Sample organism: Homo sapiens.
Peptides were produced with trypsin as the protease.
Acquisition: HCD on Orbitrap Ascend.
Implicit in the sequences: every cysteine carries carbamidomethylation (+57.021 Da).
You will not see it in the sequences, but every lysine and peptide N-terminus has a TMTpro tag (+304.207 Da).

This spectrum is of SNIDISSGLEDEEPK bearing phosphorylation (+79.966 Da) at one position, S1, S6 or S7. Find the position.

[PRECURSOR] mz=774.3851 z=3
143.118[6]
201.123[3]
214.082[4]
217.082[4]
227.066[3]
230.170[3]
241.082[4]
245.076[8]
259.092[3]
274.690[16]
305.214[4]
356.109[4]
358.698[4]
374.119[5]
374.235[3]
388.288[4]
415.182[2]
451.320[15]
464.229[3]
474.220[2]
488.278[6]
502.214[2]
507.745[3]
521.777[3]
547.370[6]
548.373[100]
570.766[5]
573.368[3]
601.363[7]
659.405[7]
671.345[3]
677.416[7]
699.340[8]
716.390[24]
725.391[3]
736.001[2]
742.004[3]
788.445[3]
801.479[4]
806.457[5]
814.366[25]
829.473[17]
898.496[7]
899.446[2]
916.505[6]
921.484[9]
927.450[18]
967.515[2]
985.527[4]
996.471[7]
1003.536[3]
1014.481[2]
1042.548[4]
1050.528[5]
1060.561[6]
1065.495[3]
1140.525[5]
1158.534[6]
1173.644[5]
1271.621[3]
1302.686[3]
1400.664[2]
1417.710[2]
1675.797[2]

The residue carrying it is S1: S(ph)NIDISSGLEDEEPK. The signal assigned to b(3)+ at 699.340, b(4)+ at 814.366 and b(5)+ at 927.450 is compatible with S1 and not with S6. Take b(3)+ at 699.340, b(4)+ at 814.366 and b(5)+ at 927.450: this evidence fits S1 and not S7.

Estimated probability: 0.99
Assignments: internal-IS 201.12; internal-ED-CO 217.08; internal-ED-H2O 227.07; internal-EE-H2O 241.08; internal-ED 245.08; internal-EE 259.09; y(2)++ 274.69; whole tag 305.21; internal-EDE-H2O 356.11; internal-EDE 374.12; internal-GLED 415.18; y(1)+ 451.32; b(2)-H3PO4+ 488.28; y(2)+ 548.37; b(3)-H3PO4+ 601.36; y(3)-H2O+ 659.41; a(3)+ 671.35; y(3)+ 677.42; b(3)+ 699.34; b(4)-H3PO4+ 716.39; y(4)-H2O+ 788.45; y(4)+ 806.46; b(4)+ 814.37; b(5)-H3PO4+ 829.47; b(6)-H3PO4+ 916.51; y(5)+ 921.48; b(5)+ 927.45; b(6)-H2O+ 996.47; b(7)-H3PO4+ 1003.54; b(6)+ 1014.48; y(6)+ 1050.53; b(8)-H3PO4+ 1060.56; b(8)-H2O+ 1140.53; b(8)+ 1158.53; b(9)-H3PO4+ 1173.64; b(9)+ 1271.62; b(10)-H3PO4+ 1302.69; b(10)+ 1400.66; b(11)-H3PO4+ 1417.71; b(13)-H3PO4+ 1675.80